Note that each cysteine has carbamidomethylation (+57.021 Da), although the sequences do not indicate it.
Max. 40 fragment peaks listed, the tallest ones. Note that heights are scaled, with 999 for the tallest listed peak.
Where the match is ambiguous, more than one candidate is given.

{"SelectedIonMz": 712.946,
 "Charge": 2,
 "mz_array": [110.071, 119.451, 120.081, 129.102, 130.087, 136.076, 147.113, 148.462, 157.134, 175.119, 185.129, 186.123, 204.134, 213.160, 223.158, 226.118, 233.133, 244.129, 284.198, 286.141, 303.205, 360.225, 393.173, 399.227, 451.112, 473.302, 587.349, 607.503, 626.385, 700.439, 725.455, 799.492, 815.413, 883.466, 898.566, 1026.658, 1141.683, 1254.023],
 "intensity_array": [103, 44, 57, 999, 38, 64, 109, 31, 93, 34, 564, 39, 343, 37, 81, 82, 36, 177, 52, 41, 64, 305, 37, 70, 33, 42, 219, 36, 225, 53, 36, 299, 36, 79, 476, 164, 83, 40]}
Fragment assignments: 129.102 y1-H2O+, 185.129 b2+, 898.566 y9+, 204.134 y2+, 360.225 y4+, 799.492 y8+, 626.385 b6+, 587.349 y6+, 244.129 internal-DK, 1026.658 y10+, 147.113 y1+, 157.134 a2+, 1141.683 y11+, 399.227 b4+, 303.205 y3+, 700.439 y7+, 284.198 b3+, 473.302 y5+, 286.141 internal-AVD, 186.123 y2-H2O+, 130.087 y1-NH3+, 213.160 internal-VI, 725.455 b7+
Match: IAVDKVVINIGVGK
Confidence: confident
Runners-up: -
Modifications: none
Calculated monoisotopic mass: 1423.8762 Da
Share of listed intensity explained: 85%
Source protein: Large ribosomal subunit protein uL5 (rpl5p, A0A060HM94)
Position in protein: 8-21
Species: Nitrososphaera viennensis
Measured neutral mass: 1423.877 Da

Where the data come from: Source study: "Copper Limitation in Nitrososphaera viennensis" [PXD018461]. The sample derives from Nitrososphaera viennensis EN76. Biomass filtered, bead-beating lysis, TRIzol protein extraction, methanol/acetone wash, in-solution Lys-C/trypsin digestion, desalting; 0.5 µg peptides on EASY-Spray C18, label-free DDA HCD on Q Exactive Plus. Experimental condition: strain: EN76; material: cells; treatment: copper limitation (TETA chelator); time: 13 days; extract: TRIzol protein extract. Enzyme used for proteolysis: trypsin. Which instrument? Q Exactive Plus. Peaks come from MaxQuant's processed lists, in which most multiply charged fragments are given as 1+.